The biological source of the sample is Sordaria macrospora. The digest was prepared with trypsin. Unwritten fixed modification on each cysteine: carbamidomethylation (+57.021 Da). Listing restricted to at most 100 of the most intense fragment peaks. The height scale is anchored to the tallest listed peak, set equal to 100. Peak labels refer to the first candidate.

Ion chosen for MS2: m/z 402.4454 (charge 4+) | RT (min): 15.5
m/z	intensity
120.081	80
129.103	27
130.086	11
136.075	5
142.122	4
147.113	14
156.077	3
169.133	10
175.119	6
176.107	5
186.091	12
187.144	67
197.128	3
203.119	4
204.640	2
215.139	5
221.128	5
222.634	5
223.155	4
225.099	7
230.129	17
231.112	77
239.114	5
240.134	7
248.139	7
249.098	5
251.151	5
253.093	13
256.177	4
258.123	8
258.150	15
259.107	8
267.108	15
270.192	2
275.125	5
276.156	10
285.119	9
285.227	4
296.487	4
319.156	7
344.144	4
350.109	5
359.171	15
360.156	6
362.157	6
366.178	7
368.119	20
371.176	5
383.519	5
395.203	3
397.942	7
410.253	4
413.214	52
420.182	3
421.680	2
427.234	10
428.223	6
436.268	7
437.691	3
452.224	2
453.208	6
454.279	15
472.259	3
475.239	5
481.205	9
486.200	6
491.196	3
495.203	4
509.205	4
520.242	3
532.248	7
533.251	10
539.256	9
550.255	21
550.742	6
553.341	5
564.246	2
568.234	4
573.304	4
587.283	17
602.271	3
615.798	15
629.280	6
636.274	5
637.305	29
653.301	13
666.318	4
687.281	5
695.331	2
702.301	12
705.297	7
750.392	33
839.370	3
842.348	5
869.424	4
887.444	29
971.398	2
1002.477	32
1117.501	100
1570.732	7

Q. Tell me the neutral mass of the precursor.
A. Evaluating 4 × (m/z − 1.00728) gives 1605.752 Da.

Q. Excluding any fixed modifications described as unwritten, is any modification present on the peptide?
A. None.

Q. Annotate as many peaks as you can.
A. 147.113 = y1 +K, 276.156 = y2 +E, 413.214 = y3 +H, 637.305 = y5 +SH, 319.156 = y5^2, 750.392 = y6 +L, 887.444 = y7 +H, 296.487 = y7^3, 1002.477 = y8 +D, 1117.501 = y9 +D, 615.798 = y10^2 +I, 129.103 = y1-H2O, 130.086 = y1-NH3, 395.203 = y3-H2O, 533.251 = y4-NH3, 550.255 = y9-H2O^2, 550.742 = y9-NH3^2, 258.123 = b2-H2O, 259.107 = b2-NH3, 359.171 = b3-H2O, 360.156 = b3-NH3, 472.259 = b4-H2O, 587.283 = b5-H2O, 702.301 = b6-H2O, 839.370 = b7-H2O, 420.182 = b7-H2O^2, 520.242 = b9-H2O^2, 248.139 = a2, 397.942 = prec-H2O^4, 187.144 = internal-TI-CO, 197.128 = internal-TI-H2O, 215.139 = internal-TI, 223.155 = internal-HL-CO, 225.099 = internal-SH, 239.114 = internal-HE-CO, 249.098 = internal-HE-H2O, 251.151 = internal-HL, 253.093 = internal-DH, 267.108 = internal-HE, 275.125 = internal-HH, 344.144 = internal-IDD, 362.157 = internal-SHH, 366.178 = internal-DHL, 368.119 = internal-DDH, 453.208 = internal-DHLS, 475.239 = internal-HLSH, 481.205 = internal-IDDH, 491.196 = internal-SHHE, 120.081 = immonium F

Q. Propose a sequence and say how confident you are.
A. QFTIDDHLSHHEK
Probability: 99%